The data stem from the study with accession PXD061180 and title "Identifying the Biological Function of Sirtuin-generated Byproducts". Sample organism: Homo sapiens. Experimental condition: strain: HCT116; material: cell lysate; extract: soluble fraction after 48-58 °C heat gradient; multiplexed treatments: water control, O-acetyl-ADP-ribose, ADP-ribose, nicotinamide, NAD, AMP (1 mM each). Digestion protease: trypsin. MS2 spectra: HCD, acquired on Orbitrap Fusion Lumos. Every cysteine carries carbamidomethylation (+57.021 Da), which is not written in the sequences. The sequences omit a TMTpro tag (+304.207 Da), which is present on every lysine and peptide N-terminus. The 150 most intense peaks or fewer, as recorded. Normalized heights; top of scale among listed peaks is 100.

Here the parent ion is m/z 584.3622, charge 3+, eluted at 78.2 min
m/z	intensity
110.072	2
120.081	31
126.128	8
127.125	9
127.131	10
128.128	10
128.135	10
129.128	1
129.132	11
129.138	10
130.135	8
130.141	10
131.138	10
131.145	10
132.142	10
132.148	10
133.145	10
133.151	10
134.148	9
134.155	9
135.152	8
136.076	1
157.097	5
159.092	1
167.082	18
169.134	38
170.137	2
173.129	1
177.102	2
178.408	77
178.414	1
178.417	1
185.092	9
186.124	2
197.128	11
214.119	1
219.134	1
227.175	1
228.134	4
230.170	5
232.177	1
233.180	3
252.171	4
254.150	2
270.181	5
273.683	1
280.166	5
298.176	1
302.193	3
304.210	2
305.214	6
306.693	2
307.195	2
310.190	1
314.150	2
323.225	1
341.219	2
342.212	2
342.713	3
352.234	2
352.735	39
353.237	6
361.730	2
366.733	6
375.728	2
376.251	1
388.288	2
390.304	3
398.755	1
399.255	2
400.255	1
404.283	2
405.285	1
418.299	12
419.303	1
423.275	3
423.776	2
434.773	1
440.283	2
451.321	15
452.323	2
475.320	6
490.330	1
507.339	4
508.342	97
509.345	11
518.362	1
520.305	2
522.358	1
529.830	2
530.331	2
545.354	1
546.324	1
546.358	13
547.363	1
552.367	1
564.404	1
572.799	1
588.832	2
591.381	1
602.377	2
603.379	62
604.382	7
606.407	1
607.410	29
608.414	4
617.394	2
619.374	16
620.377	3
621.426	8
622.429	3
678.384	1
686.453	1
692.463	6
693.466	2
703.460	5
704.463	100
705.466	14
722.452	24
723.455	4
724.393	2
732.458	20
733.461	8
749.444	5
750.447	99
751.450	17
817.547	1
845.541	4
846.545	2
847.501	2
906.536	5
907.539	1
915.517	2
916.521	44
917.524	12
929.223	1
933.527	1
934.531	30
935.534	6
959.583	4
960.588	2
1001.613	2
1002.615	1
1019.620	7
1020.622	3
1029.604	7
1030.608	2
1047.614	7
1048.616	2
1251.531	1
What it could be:
#1 LGAGFPSIPVGK - 99%
PTMs: only the fixed ones
Formula: C70[13C]14H137N15[15N]4O20
Monoisotopic mass: 1750.0638 Da
Backbone bonds with an ion: 11 of 11
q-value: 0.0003
Protein match: Protein LSM14 homolog B (LSM14B, Q9BX40)
Residues: 142-153
Organism: Homo sapiens
Peptide ends: one end was not made by the enzyme
Stretches of unproven order: none
Assigned peaks:
mz,ion
120.081,immonium F
126.128,tag reporter
127.125,tag reporter
127.131,tag reporter
128.128,tag reporter
128.135,tag reporter
129.128,tag reporter
129.132,tag reporter
129.138,tag reporter
130.135,tag reporter
130.141,tag reporter
131.138,tag reporter
131.145,tag reporter
132.142,tag reporter
132.148,tag reporter
133.145,tag reporter
133.151,tag reporter
134.148,tag reporter
134.155,tag reporter
135.152,tag reporter
157.097,int. VG
167.082,int. PS-18
169.134,int. PV-28
170.137,int. PV-28 iso1
185.092,int. PS
197.128,int. PV
254.150,int. PVG
280.166,int. PSI-18
298.176,int. PSI
304.210,y3^2
305.214,tag ion
352.735,y4^2
353.237,y4^2 iso1
390.304,a1
418.299,b1
419.303,b1 iso1
451.321,y1
452.323,y1 iso1
475.320,b2
490.330,y2-18
508.342,y2
509.345,y2 iso1
518.362,a3
546.358,b3
547.363,b3 iso1
603.379,b4
604.382,b4 iso1
607.410,y3
608.414,y3 iso1
686.453,y4-18
704.463,y4
705.466,y4 iso1
722.452,a5
723.455,a5 iso1
750.447,b5
751.450,b5 iso1
817.547,y5
847.501,b6
906.536,a7
907.539,a7 iso1
916.521,b7-18
917.524,b7-18 iso1
934.531,b7
935.534,b7 iso1
1019.620,a8
1020.622,a8 iso1
1029.604,b8-18
1030.608,b8-18 iso1
1047.614,b8
1048.616,b8 iso1